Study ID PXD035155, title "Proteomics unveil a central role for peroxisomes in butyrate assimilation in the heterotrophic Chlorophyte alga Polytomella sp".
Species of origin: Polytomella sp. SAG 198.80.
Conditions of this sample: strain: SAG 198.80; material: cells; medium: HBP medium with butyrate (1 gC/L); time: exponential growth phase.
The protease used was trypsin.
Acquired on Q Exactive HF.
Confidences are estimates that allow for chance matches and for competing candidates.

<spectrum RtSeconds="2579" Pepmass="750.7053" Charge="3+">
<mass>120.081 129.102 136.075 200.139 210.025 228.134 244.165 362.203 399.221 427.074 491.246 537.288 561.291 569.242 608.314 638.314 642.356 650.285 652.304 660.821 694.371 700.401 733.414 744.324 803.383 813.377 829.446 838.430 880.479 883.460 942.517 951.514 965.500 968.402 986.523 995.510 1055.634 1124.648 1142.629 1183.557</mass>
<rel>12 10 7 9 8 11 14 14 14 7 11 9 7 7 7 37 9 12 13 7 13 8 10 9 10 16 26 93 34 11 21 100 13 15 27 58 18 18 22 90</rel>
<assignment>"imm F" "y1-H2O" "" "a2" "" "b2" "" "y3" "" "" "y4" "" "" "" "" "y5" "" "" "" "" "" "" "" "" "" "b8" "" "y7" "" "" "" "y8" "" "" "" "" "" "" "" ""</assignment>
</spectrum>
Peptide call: NLNSQGAQGSENVISLFESQK 90%
Mods: none
Chemical formula: C94H152N28O36
Error: +0.7 ppm
Matched intensity: 37%
Source protein: AAA+ ATPase domain-containing protein (PPAR00522_LOCUS11629, A0A7S0V2B2)
Position in protein: 75-95
Observed mass: 2249.094 Da
Order taken from the database: N1-L2, N3-Q8, G9-V13, S15-L16, S19-K21